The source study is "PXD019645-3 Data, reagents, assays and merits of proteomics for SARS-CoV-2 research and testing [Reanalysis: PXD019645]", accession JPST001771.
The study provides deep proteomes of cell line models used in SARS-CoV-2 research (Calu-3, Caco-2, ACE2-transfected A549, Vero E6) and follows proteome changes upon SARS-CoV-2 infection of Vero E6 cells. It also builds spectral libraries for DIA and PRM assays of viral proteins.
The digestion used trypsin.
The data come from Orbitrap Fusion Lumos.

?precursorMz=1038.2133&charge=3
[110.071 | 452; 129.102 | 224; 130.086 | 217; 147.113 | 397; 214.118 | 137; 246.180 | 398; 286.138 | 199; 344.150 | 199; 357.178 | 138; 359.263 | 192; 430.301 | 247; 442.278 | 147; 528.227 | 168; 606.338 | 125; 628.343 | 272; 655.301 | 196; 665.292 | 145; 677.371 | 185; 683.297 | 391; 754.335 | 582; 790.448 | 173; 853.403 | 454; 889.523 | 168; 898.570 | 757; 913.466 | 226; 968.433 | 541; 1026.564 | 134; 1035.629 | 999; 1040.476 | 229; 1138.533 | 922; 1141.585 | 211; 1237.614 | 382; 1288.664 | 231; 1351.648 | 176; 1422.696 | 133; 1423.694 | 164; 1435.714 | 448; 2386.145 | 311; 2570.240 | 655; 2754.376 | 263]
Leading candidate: DDLTTHAVDAVVNAANEDLLHGGGLALALVK - almost certain
PTMs: none | Formula: C135H222N38O46 | Error: -0.6 ppm | Share of listed intensity explained: 78% | Bond coverage: 16 of 30 | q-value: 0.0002 | Observed mass: 3111.618 Da | Order not fixed by the main ion series: D1-H6, A10-V11, A15-L20, L25-A26
Peak identities: 147.113 (y1); 246.180 (y2); 359.263 (y3); 430.301 (y4); 898.570 (y10); 1035.629 (y11); 683.297 (b6); 754.335 (b7); 853.403 (b8); 968.433 (b9); 1138.533 (b11); 1237.614 (b12); 1351.648 (b13); 1422.696 (b14); 2386.145 (b24); 2570.240 (b26); 2754.376 (b28); 129.102 (y1-18); 130.086 (y1-17); 528.227 (b5-18); 665.292 (b6-18); 655.301 (a6); 214.118 (internal VN); 286.138 (internal AVD); 357.178 (internal AVDA); 110.071 (Imm-H); 1423.694 (b14 13C)